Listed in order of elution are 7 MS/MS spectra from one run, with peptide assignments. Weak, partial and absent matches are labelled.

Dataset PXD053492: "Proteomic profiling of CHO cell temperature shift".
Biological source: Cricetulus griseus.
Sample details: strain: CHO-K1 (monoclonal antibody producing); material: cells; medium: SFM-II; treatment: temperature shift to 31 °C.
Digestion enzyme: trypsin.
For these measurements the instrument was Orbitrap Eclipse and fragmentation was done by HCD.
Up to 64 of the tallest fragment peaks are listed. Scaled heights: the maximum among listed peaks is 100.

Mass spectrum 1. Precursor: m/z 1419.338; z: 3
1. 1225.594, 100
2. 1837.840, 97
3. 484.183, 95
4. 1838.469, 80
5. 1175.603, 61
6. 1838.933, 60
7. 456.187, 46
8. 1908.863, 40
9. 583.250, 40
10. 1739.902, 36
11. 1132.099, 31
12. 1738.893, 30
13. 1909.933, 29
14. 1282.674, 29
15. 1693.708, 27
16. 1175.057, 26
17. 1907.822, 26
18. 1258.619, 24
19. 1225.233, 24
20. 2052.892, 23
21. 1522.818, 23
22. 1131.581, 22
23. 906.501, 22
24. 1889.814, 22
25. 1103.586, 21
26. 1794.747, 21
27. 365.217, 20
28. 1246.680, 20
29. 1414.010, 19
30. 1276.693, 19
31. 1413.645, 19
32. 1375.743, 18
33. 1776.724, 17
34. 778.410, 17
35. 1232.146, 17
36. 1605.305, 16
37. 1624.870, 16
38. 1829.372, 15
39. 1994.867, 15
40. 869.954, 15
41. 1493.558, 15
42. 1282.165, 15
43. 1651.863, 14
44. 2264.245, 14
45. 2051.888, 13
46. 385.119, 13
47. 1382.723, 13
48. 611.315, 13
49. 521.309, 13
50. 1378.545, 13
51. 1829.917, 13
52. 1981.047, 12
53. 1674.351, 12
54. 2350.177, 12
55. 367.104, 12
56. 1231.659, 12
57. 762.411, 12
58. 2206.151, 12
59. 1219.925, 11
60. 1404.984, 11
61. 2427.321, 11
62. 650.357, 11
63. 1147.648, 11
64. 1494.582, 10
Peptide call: C[+39.9949]PSGVVPAC[+57.0215]HNSEDTVTISGPQAAVSEFVEQLKQEGVFAK (0.70)
Neutral mass: 4254.992 Da
Labelled peaks:
1. 1225.594, 100 ?
2. 1837.840, 97 ?
3. 484.183, 95 b5
4. 1838.469, 80 ?
5. 1175.603, 61 ?
6. 1838.933, 60 ?
7. 456.187, 46 a5
8. 1908.863, 40 ?
9. 583.250, 40 b6
10. 1739.902, 36 y15 isotope
11. 1132.099, 31 ?
12. 1738.893, 30 y15
13. 1909.933, 29 ?
14. 1282.674, 29 y24(2+) isotope
15. 1693.708, 27 b16
16. 1175.057, 26 ?
17. 1907.822, 26 b18
18. 1258.619, 24 ?
19. 1225.233, 24 ?
20. 2052.892, 23 b20 isotope
21. 1522.818, 23 y13
22. 1131.581, 22 y21(2+)
23. 906.501, 22 y8
24. 1889.814, 22 b18-H2O
25. 1103.586, 21 ?
26. 1794.747, 21 b17
27. 365.217, 20 y3
28. 1246.680, 20 ?
29. 1414.010, 19 ?
30. 1276.693, 19 y11
31. 1413.645, 19 parent-NH3(3+)
32. 1375.743, 18 y12
33. 1776.724, 17 b17-H2O
34. 778.410, 17 y7
35. 1232.146, 17 ?
36. 1605.305, 16 ?
37. 1624.870, 16 ?
38. 1829.372, 15 ?
39. 1994.867, 15 b19
40. 869.954, 15 y15(2+)
41. 1493.558, 15 b14
42. 1282.165, 15 y24(2+)
43. 1651.863, 14 y14
44. 2264.245, 14 ?
45. 2051.888, 13 b20
46. 385.119, 13 b4
47. 1382.723, 13 ?
48. 611.315, 13 ?
49. 521.309, 13 y5
50. 1378.545, 13 b13
51. 1829.917, 13 ?
52. 1981.047, 12 ?
53. 1674.351, 12 ?
54. 2350.177, 12 ?
55. 367.104, 12 b4-H2O
56. 1231.659, 12 y23(2+)
57. 762.411, 12 ?
58. 2206.151, 12 ?
59. 1219.925, 11 ?
60. 1404.984, 11 ?
61. 2427.321, 11 ?
62. 650.357, 11 y6
63. 1147.648, 11 y10
64. 1494.582, 10 ?

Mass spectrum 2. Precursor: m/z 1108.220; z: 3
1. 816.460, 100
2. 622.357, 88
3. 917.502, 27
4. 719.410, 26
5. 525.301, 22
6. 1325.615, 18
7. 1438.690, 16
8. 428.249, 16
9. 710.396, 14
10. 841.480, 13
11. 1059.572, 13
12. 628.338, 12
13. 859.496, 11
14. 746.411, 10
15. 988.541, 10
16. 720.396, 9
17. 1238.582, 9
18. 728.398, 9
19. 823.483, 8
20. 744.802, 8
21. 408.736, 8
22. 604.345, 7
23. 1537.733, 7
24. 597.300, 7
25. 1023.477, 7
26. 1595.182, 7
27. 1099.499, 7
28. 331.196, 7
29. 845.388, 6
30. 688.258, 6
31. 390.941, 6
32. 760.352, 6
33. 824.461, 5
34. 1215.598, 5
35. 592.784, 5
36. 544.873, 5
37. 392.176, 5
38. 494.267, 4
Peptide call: IMTTLSVLLGVDLGSMDEEEEAATPPPPPPSK at M+1 (0.90)
Chemical formula: C145H237N33O51S2
Monoisotopic mass: 3320.6408 Da
Share of listed intensity explained: 67%
Backbone bonds with an ion: 11 of 31
Neutral mass: 3321.638 Da (M+1 peak)
Labelled peaks:
1. 816.460, 100 y8
2. 622.357, 88 y6
3. 917.502, 27 y9
4. 719.410, 26 y7
5. 525.301, 22 y5
6. 1325.615, 18 ?
7. 1438.690, 16 ?
8. 428.249, 16 y4
9. 710.396, 14 ?
10. 841.480, 13 b8-H2O
11. 1059.572, 13 y11
12. 628.338, 12 ?
13. 859.496, 11 b8
14. 746.411, 10 b7
15. 988.541, 10 y10
16. 720.396, 9 ?
17. 1238.582, 9 ?
18. 728.398, 9 b7-H2O
19. 823.483, 8 ?
20. 744.802, 8 ?
21. 408.736, 8 y8(2+)
22. 604.345, 7 y6-H2O
23. 1537.733, 7 ?
24. 597.300, 7 ?
25. 1023.477, 7 ?
26. 1595.182, 7 ?
27. 1099.499, 7 ?
28. 331.196, 7 y3
29. 845.388, 6 ?
30. 688.258, 6 ?
31. 390.941, 6 ?
32. 760.352, 6 ?
33. 824.461, 5 ?
34. 1215.598, 5 ?
35. 592.784, 5 ?
36. 544.873, 5 ?
37. 392.176, 5 ?
38. 494.267, 4 ?

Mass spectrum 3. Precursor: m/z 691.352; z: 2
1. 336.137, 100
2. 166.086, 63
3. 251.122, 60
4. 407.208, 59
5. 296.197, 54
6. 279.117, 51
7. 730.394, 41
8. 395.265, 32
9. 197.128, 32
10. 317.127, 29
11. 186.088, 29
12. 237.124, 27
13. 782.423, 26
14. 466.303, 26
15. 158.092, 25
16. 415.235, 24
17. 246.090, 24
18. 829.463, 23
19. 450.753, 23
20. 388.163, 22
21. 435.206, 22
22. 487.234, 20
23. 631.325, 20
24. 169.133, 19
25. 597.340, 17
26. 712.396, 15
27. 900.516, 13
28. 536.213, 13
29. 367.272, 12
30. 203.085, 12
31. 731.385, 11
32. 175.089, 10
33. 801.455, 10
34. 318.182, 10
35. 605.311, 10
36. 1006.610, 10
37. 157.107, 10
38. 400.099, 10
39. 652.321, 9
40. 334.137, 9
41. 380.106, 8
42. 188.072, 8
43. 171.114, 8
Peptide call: MFGVPVVVAMNAF (0.99)
Chemical formula: C65H100N14O15S2
Monoisotopic mass: 1380.6934 Da
Share of listed intensity explained: 79%
Backbone bonds with an ion: 8 of 12
Neutral mass: 1380.689 Da
Labelled peaks:
1. 336.137, 100 b3
2. 166.086, 63 y1
3. 251.122, 60 a2
4. 407.208, 59 a4
5. 296.197, 54 int VPV
6. 279.117, 51 b2
7. 730.394, 41 b7
8. 395.265, 32 int VPVV
9. 197.128, 32 int VP
10. 317.127, 29 int AMN
11. 186.088, 29 int NA
12. 237.124, 27 y2
13. 782.423, 26 ?
14. 466.303, 26 int PVVVA
15. 158.092, 25 int NA-CO
16. 415.235, 24 ?
17. 246.090, 24 int MN
18. 829.463, 23 b8
19. 450.753, 23 ?
20. 388.163, 22 int AMNA
21. 435.206, 22 b4
22. 487.234, 20 ?
23. 631.325, 20 b6
24. 169.133, 19 int VP-CO
25. 597.340, 17 int PVVVAM
26. 712.396, 15 ?
27. 900.516, 13 ?
28. 536.213, 13 y5-NH3
29. 367.272, 12 ?
30. 203.085, 12 int AM
31. 731.385, 11 ?
32. 175.089, 10 int AM-CO
33. 801.455, 10 ?
34. 318.182, 10 ?
35. 605.311, 10 ?
36. 1006.610, 10 ?
37. 157.107, 10 ?
38. 400.099, 10 ?
39. 652.321, 9 y6
40. 334.137, 9 y3-NH3
41. 380.106, 8 ?
42. 188.072, 8 ?
43. 171.114, 8 int VA

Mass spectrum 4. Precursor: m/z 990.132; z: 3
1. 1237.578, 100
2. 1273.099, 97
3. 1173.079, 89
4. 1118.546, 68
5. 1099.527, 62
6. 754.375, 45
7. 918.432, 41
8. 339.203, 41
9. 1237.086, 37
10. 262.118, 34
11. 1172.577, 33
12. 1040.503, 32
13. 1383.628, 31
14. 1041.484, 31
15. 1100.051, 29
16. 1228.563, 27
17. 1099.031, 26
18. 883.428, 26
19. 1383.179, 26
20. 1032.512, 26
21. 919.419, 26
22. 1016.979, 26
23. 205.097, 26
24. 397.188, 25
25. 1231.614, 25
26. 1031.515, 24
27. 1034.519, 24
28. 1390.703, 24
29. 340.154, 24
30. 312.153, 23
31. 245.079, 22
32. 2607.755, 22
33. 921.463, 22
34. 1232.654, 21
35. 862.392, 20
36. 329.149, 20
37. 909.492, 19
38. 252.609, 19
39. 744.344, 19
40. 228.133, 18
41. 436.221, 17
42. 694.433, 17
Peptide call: GFGYAEFEDLDSLLSALSLNEESLGNR + a sodium ion in place of a proton (+21.982 Da) (site open) (0.40)
Neutral mass: 2967.374 Da
Labelled peaks:
1. 1237.578, 100 y22(2+) isotope
2. 1273.099, 97 ?
3. 1173.079, 89 y21(2+) isotope
4. 1118.546, 68 y10
5. 1099.527, 62 y20(2+) isotope
6. 754.375, 45 ?
7. 918.432, 41 y8
8. 339.203, 41 ?
9. 1237.086, 37 y22(2+)
10. 262.118, 34 b3
11. 1172.577, 33 y21(2+)
12. 1040.503, 32 ?
13. 1383.628, 31 ?
14. 1041.484, 31 ?
15. 1100.051, 29 ?
16. 1228.563, 27 y22-NH3(2+)
17. 1099.031, 26 y20(2+)
18. 883.428, 26 ?
19. 1383.179, 26 ?
20. 1032.512, 26 y9 isotope
21. 919.419, 26 ?
22. 1016.979, 26 ?
23. 205.097, 26 b2
24. 397.188, 25 ?
25. 1231.614, 25 y11
26. 1031.515, 24 y9
27. 1034.519, 24 y19(2+)
28. 1390.703, 24 ?
29. 340.154, 24 ?
30. 312.153, 23 ?
31. 245.079, 22 ?
32. 2607.755, 22 ?
33. 921.463, 22 ?
34. 1232.654, 21 ?
35. 862.392, 20 ?
36. 329.149, 20 ?
37. 909.492, 19 ?
38. 252.609, 19 ?
39. 744.344, 19 ?
40. 228.133, 18 ?
41. 436.221, 17 ?
42. 694.433, 17 ?

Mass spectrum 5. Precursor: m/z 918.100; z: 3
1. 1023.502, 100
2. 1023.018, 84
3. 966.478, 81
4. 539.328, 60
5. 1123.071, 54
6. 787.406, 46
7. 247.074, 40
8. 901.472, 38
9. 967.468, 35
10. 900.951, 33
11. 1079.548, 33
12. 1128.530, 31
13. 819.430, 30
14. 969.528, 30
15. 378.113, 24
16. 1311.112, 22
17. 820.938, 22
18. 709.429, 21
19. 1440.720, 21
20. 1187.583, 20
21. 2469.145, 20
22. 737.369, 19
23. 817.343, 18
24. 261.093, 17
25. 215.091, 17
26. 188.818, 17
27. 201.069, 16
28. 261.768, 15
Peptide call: MDMESLLMC[+57.0215]TVDDLKEMGIPLGPR at M+1 (0.90)
Chemical formula: C115H195N29O38S5
Monoisotopic mass: 2750.2821 Da
Share of listed intensity explained: 52%
Backbone bonds with an ion: 11 of 23
Neutral mass: 2751.278 Da (M+1 peak)
Labelled peaks:
1. 1023.502, 100 ?
2. 1023.018, 84 y18(2+)
3. 966.478, 81 y17(2+)
4. 539.328, 60 y5
5. 1123.071, 54 y20(2+)
6. 787.406, 46 ?
7. 247.074, 40 b2
8. 901.472, 38 ?
9. 967.468, 35 ?
10. 900.951, 33 y16(2+)
11. 1079.548, 33 y19(2+)
12. 1128.530, 31 ?
13. 819.430, 30 ?
14. 969.528, 30 y9
15. 378.113, 24 b3
16. 1311.112, 22 ?
17. 820.938, 22 y15(2+)
18. 709.429, 21 y7
19. 1440.720, 21 ?
20. 1187.583, 20 y21(2+)
21. 2469.145, 20 ?
22. 737.369, 19 ?
23. 817.343, 18 ?
24. 261.093, 17 ?
25. 215.091, 17 ?
26. 188.818, 17 ?
27. 201.069, 16 ?
28. 261.768, 15 ?

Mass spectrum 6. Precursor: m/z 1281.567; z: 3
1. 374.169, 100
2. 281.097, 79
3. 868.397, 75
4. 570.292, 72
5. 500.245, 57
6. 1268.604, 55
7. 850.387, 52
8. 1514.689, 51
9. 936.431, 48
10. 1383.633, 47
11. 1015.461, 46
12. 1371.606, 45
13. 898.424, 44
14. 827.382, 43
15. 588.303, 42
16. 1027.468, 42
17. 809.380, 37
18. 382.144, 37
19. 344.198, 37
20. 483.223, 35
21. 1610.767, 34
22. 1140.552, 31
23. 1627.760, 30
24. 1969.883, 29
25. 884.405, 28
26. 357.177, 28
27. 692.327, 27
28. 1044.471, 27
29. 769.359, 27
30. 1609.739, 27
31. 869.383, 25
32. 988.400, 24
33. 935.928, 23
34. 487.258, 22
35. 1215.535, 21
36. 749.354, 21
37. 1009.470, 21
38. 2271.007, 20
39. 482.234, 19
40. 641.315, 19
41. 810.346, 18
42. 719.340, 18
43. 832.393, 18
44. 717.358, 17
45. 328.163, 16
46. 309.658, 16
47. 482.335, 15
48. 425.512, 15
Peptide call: SLGQNPTEAELQDMINEVDADGNGTIDFPEFLTMM (0.90)
Chemical formula: C163H252N40O61S3
Monoisotopic mass: 3841.7009 Da
Share of listed intensity explained: 65%
Backbone bonds with an ion: 15 of 34
Neutral mass: 3841.679 Da
Labelled peaks:
1. 374.169, 100 int FPE
2. 281.097, 79 y2
3. 868.397, 75 y7
4. 570.292, 72 ?
5. 500.245, 57 b5
6. 1268.604, 55 b12
7. 850.387, 52 y7-H2O
8. 1514.689, 51 b14
9. 936.431, 48 ?
10. 1383.633, 47 b13
11. 1015.461, 46 y8
12. 1371.606, 45 ?
13. 898.424, 44 b9
14. 827.382, 43 b8
15. 588.303, 42 int PEFLT
16. 1027.468, 42 b10
17. 809.380, 37 b8-H2O
18. 382.144, 37 y3
19. 344.198, 37 ?
20. 483.223, 35 b5-NH3
21. 1610.767, 34 ?
22. 1140.552, 31 b11
23. 1627.760, 30 b15
24. 1969.883, 29 b18
25. 884.405, 28 ?
26. 357.177, 28 int LQD
27. 692.327, 27 ?
28. 1044.471, 27 ?
29. 769.359, 27 ?
30. 1609.739, 27 b15-H2O
31. 869.383, 25 ?
32. 988.400, 24 ?
33. 935.928, 23 ?
34. 487.258, 22 ?
35. 1215.535, 21 ?
36. 749.354, 21 ?
37. 1009.470, 21 b10-H2O
38. 2271.007, 20 b21
39. 482.234, 19 b5-H2O
40. 641.315, 19 int PTEAEL
41. 810.346, 18 ?
42. 719.340, 18 int PEFLTM
43. 832.393, 18 ?
44. 717.358, 17 ?
45. 328.163, 16 ?
46. 309.658, 16 ?
47. 482.335, 15 ?
48. 425.512, 15 ?

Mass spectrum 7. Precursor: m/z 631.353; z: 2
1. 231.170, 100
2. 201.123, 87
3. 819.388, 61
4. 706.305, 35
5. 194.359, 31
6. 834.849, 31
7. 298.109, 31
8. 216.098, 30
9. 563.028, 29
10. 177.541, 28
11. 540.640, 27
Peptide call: DINTDFLLVVL (0.90)
Chemical formula: C59H96N12O18
Monoisotopic mass: 1260.6966 Da
Share of listed intensity explained: 64%
Backbone bonds with an ion: 3 of 10
Neutral mass: 1260.691 Da
Labelled peaks:
1. 231.170, 100 y2
2. 201.123, 87 a2
3. 819.388, 61 b7
4. 706.305, 35 b6
5. 194.359, 31 ?
6. 834.849, 31 ?
7. 298.109, 31 ?
8. 216.098, 30 int NT
9. 563.028, 29 ?
10. 177.541, 28 ?
11. 540.640, 27 ?